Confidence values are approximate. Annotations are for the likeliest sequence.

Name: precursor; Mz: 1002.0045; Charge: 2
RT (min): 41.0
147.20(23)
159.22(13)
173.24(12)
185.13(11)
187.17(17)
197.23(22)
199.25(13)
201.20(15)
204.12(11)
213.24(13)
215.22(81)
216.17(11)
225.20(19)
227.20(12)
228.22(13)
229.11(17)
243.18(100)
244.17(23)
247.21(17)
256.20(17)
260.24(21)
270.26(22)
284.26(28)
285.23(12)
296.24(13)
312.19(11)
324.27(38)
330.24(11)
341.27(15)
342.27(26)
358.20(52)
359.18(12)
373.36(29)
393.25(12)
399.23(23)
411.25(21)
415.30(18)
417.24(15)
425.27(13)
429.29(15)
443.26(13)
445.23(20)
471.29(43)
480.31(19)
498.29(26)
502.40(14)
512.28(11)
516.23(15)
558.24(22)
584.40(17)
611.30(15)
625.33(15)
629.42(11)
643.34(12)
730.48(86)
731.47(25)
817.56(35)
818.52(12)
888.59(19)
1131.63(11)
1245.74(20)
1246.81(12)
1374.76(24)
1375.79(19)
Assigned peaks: y1 at 147.20; y2 at 260.24; y3 at 373.36; y4 at 502.40; y6 at 730.48; y7 at 817.56; y8 at 888.59; y10 at 1131.63; y11 at 1245.74; y12 at 1374.76; b2 at 243.18; b3 at 342.27; b4 at 429.29; b5 at 516.23; b6 at 629.42; b2-H2O at 225.20; b3-H2O at 324.27; b4-H2O at 411.25; b5-H2O at 498.29; a2 at 215.22; y6 isotope at 731.47; y7 isotope at 818.52; y11 isotope at 1246.81; y12 isotope at 1375.79
Peptide call: ELVSSIENENASPMEIIK 99%
Molecular formula: C85H143N21O32S
Theoretical neutral mass: 2001.9929 Da
Bond coverage: 14 of 17
Protein: Heterogeneous nuclear ribonucleoprotein U-like protein 1 (408497, A0A7M7R5A5)
Protein's organism: Apis mellifera
Measured neutral mass: 2001.994 Da

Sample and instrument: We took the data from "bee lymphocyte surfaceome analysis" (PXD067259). Species of origin: Apis mellifera. Conditions of this sample: material: hemocytes; extract: cell-surface tryptic shaving peptides. Protein cleavage by trypsin. Precursors were fragmented using HCD; instrument: Orbitrap Exploris 240. Fragments were measured at unit resolution, so match them within 0.5 m/z.